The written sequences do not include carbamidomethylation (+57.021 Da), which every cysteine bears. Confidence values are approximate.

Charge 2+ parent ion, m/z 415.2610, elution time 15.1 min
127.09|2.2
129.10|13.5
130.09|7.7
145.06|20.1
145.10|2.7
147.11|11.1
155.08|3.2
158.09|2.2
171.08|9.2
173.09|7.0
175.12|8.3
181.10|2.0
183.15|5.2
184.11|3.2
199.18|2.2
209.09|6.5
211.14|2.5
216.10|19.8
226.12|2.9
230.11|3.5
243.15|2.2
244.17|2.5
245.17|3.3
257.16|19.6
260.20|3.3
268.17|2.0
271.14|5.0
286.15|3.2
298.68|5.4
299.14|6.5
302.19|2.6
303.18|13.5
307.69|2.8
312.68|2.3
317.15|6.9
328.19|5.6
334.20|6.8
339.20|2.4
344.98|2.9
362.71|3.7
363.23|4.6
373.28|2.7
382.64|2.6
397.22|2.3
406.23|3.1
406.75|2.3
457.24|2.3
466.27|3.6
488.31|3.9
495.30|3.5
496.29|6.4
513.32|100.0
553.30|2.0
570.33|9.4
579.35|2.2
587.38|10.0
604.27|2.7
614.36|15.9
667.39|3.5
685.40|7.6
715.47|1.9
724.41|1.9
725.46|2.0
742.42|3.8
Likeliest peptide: NKVDLIK 0.90
Modifications: none
Monoisotopic mass: 828.5069 Da
Precursor mass error: +0.7 ppm
Share of listed intensity explained: 15%
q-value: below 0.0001
Precursor neutral mass: 828.507 Da
Order not fixed by the main ion series: none
Assignments: y1 (147.11) | y2 (260.20) | y3 (373.28) | y4 (488.31) | y5 (587.38) | y6 (715.47) | b2 (243.15) | b4 (457.24) | y1-H2O (129.10) | y1-NH3 (130.09) | b2-NH3 (226.12) | b5-NH3 (553.30) | parent-NH3(2+) (406.75)
Looks chimeric with: SGATPLGAR, charge 2, m/z 415.23; its peaks: b2 (145.06) | y1 (175.12) | b3 (216.10) | y3 (303.18) | b4 (317.15) | y5 (513.32) | y6 (614.36) | y7 (685.40) | y8 (742.42)

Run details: Sample origin: Moorella thermoacetica ATCC 39073. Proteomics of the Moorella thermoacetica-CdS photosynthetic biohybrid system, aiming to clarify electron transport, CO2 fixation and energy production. Conditions of this sample: strain: ATCC 39073. Peptides were generated by digestion with trypsin. Precursors were fragmented using HCD; instrument: Orbitrap Fusion Lumos.